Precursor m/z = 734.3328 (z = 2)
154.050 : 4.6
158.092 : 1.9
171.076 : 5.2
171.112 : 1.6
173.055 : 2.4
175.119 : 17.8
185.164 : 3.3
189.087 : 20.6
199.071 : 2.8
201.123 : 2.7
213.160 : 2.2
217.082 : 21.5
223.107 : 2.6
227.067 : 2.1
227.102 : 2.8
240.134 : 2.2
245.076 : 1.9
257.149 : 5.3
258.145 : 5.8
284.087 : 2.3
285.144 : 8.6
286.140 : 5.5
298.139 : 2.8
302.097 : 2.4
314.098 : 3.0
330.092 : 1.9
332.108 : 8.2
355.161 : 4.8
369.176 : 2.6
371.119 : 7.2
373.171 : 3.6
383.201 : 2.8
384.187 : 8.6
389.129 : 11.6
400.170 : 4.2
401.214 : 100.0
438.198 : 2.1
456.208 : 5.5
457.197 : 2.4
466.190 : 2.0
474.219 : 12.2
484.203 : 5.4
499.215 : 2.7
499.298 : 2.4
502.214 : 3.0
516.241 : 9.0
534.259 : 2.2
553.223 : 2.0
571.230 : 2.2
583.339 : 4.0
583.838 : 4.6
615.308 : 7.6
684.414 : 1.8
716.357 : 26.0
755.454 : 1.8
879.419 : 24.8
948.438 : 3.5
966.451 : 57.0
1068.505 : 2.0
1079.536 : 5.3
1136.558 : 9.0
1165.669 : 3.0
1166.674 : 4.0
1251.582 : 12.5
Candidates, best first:
- SEDGLSYTVDPER	99%
Modifications: none
Formula: C61H94N16O26
Calculated mass: 1466.6525 Da
Matched intensity: 83%
Bonds covered: 10 of 12
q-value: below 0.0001
Protein match: Esterase EstC, putative (SPOA0433, Q5LKE8)
Location: 125-137
Measured neutral mass: 1466.651 Da
Explained peaks: 158.092 (y1-NH3), 171.112 (int GL), 173.055 (int DG), 175.119 (y1), 189.087 (a2), 199.071 (b2-H2O), 201.123 (int LS), 217.082 (b2), 227.067 (int ED-H2O), 227.102 (int PE), 240.134 (int GLS-H2O), 245.076 (int ED), 258.145 (int GLS), 284.087 (int EDG-H2O), 286.140 (int DGL), 302.097 (int EDG), 314.098 (b3-H2O), 332.108 (b3), 371.119 (b4-H2O), 373.171 (int DGLS), 383.201 (y3-H2O), 384.187 (y3-NH3), 389.129 (b4), 401.214 (y3), 474.219 (a5), 484.203 (b5-H2O), 499.215 (y4-NH3), 502.214 (b5), 516.241 (y4), 571.230 (b6-H2O), 615.308 (y5), 716.357 (y6), 879.419 (y7), 948.438 (y8-H2O), 966.451 (y8), 1079.536 (y9), 1136.558 (y10), 1251.582 (y11)

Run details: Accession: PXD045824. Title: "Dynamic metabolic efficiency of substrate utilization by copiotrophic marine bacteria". The study covers Alteromonas macleodii and Ruegeria pomeroyi DSS-3. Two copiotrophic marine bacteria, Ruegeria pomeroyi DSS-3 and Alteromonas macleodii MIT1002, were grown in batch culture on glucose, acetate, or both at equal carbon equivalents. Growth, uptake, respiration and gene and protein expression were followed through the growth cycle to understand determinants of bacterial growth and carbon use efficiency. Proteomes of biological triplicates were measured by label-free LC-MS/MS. The sample: strain: DSS-3; material: cells; medium: glucose + acetate. Proteins were proteolysed with trypsin. Data acquired on Orbitrap Fusion.